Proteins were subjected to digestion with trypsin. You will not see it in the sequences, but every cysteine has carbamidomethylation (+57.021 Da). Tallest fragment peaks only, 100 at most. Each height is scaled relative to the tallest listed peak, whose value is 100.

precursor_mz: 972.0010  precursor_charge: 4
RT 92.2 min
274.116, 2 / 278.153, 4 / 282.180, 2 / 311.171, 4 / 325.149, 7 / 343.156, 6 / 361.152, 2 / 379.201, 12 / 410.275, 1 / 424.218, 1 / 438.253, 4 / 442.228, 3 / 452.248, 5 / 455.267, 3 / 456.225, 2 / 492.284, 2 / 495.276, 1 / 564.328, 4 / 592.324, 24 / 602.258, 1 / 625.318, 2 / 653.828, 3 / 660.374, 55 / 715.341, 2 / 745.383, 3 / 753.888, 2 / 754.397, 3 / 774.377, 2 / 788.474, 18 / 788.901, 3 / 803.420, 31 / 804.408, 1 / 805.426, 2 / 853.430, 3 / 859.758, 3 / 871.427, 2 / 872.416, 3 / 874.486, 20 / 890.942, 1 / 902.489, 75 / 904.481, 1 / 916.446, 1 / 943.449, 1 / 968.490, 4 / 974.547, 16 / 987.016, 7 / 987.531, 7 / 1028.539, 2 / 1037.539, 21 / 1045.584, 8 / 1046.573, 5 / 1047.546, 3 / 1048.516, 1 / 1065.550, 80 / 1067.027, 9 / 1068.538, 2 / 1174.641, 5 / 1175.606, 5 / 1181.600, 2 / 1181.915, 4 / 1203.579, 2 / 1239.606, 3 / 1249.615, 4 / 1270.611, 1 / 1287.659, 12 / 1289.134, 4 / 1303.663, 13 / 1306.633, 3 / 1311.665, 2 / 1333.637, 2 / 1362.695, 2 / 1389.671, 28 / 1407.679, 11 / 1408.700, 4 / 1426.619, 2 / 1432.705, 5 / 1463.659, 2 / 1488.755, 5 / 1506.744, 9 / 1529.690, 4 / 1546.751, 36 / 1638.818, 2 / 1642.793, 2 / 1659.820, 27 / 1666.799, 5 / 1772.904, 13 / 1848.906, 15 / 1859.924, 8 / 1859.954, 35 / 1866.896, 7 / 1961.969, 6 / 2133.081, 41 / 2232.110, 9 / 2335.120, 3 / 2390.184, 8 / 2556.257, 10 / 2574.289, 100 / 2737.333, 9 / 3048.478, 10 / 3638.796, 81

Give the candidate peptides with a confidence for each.
FVPPLFHPNVYPSGTVCLSILNEEEAWKPAITMK (confidence 99%)

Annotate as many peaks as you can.
278.15 -> y2; 379.20 -> y3; 492.28 -> y4; 660.37 -> y6; 788.47 -> y7; 974.55 -> y8; 1045.58 -> y9; 1174.64 -> y10; 1303.66 -> y11; 1432.71 -> y12; 1546.75 -> y13; 1659.82 -> y14; 1772.90 -> y15; 1859.95 -> y16; 987.02 -> y17²⁺; 2133.08 -> y18; 1067.03 -> y18²⁺; 2232.11 -> y19; 2390.18 -> y21; 2574.29 -> y23; 1287.66 -> y23²⁺; 2737.33 -> y24; 3638.80 -> y32; 1311.67 -> b11; 1642.79 -> y14-NH3; 2556.26 -> y23-H2O; 1048.52 -> b19-NH3²⁺; 282.18 -> internal PAI; 311.17 -> internal PNV; 361.15 -> internal TVC; 410.28 -> internal KPAI; 442.23 -> internal PSGTV; 455.27 -> internal PPLF; 592.32 -> internal PPLFH; 602.26 -> internal PSGTVC

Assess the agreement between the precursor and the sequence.
Theory gives m/z 971.9993; the error is then +1.7 ppm.

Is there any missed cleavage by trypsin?
Zero.

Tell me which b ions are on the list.
b11.

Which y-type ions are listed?
y2, y3, y4, y6, y7, y8, y9, y10, y11, y12, y13, y14, y15, y16, y17, y18, y19, y21, y23, y24 and y32.